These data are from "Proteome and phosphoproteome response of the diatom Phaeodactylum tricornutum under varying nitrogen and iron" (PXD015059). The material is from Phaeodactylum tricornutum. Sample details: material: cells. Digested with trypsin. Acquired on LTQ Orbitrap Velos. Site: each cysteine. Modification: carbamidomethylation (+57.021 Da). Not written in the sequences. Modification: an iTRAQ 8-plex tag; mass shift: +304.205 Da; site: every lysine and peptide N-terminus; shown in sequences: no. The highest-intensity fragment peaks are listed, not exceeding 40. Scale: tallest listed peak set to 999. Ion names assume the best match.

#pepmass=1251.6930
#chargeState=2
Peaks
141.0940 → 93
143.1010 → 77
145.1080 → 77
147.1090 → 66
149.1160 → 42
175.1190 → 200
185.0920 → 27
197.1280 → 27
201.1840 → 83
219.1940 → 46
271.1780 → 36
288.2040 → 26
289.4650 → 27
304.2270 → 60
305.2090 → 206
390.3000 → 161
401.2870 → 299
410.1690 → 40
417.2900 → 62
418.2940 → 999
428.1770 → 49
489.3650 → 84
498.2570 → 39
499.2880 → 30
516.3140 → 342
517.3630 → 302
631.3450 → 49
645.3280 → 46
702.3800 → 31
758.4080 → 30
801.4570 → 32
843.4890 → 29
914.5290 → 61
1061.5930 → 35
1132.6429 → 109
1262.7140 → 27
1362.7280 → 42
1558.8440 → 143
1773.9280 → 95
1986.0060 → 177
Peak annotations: y1 at 175.1190, int(VP) at 197.1280, y2-NH3 at 271.1780, y2 at 288.2040, a1 at 390.3000, y3 at 401.2870, b1 at 418.2940, int(PDNT) at 428.1770, a2 at 489.3650, int(PVTEA) at 498.2570, y4-NH3 at 499.2880, y4 at 516.3140, b2 at 517.3630, y5 at 631.3450, int(PVTEAF) at 645.3280, y6 at 702.3800, y7 at 801.4570, b5 at 843.4890, y8 at 914.5290, y9 at 1061.5930, y10 at 1132.6429, y12 at 1362.7280, y14 at 1558.8440, y16 at 1773.9280, y18 at 1986.0060
Ranked matches:
  IVPDNTPVTEAFLVADDILR 0.99
Molecular formula: C106[13C]7H184N27[15N]O35
Monoisotopic mass: 2501.3684 Da
Intensity explained: 78%
Cleavages seen: 16 of 19
From protein: Cell division protein FtsZ (PHATRDRAFT_56595, B7G5F6)
Protein positions: 232-251
Organism: Phaeodactylum tricornutum
Neutral mass: 2501.371 Da
Order not shown by the fragments: P3-D4, P7-V8, T9-E10